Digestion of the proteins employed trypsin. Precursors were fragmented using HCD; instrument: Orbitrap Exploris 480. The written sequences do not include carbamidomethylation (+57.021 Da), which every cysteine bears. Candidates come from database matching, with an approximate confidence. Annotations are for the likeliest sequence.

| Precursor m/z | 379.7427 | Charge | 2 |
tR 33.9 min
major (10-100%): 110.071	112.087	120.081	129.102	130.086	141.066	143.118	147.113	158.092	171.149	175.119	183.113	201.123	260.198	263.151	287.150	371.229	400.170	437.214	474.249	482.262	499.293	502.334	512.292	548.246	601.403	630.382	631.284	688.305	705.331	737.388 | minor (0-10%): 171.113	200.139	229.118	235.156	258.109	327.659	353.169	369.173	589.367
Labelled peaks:
147.113	y1 +K
260.198	y2 +I
630.382	y6
499.293	b5
129.102	y1-H2O
130.086	y1-NH3
369.173	b4-NH3
482.262	b5-NH3
371.229	precursor-NH3²⁺
258.109	GEA internal
ID: KGEALIK (moderate)
Neutral mass: 757.471 Da